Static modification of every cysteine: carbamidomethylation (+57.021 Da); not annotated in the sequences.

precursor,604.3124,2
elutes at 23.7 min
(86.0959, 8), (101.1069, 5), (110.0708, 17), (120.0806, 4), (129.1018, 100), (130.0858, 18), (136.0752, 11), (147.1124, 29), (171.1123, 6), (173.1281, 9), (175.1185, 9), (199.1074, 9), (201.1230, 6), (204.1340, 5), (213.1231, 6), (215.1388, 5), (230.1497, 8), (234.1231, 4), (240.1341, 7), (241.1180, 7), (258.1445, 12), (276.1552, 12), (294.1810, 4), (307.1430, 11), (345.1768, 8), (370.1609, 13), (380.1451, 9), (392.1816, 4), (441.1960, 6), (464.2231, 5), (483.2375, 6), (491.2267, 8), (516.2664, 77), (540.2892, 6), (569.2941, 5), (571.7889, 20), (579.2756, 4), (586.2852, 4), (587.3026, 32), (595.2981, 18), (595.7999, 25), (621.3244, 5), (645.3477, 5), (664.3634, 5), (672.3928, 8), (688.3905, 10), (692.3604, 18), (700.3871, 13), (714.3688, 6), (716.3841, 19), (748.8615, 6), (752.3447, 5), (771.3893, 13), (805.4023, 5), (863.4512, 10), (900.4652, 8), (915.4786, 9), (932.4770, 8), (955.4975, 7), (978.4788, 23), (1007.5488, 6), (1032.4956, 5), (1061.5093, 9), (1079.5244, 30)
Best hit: KTDYIAPE[+14.0157]EK
ID confidence: 90%
Close rivals: none
Mass error: -2.5 ppm
Backbone bonds with an ion: 8 of 9
Measured neutral mass: 1206.610 Da
Order not fixed by the main ion series: P7-E8
Peak annotations: 129.10 y1-H2O; 516.27 y4; 587.30 y5; 1079.52 y9; 147.11 y1; 595.80 p-NH3^2+; 978.48 y8; 130.09 y1-NH3; 692.36 b6; 370.16 int. PE[+14.0157]E; 700.39 y6; 276.16 y2; 258.14 y2-H2O; 136.08 immonium Y; 863.45 y7; 1061.51 b9; 380.15 int. TDY; 932.48 b8; 230.15 b2; 86.10 immonium L/I; 345.18 b3; 241.12 int. PE[+14.0157]; 441.20 int. APE[+14.0157]E; 213.12 b2-NH3; 101.11 a1; 569.29 y5-H2O; 621.32 b5; 664.36 a6; 392.18 int. DYI

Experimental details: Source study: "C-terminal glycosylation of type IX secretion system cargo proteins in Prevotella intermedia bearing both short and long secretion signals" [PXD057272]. The sample derives from Prevotella intermedia ATCC 25611 = DSM 20706. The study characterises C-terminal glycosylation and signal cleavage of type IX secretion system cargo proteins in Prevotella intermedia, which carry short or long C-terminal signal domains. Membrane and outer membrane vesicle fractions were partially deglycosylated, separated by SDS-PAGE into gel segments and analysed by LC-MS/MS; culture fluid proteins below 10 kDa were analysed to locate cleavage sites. Recorded for this sample: strain: ATCC 25611; medium: brain-heart infusion and tryptic soy broth with hemin, vitamin K and cysteine; time: 24 h growth. Digestion: trypsin. Acquisition instrument: Orbitrap Fusion Lumos.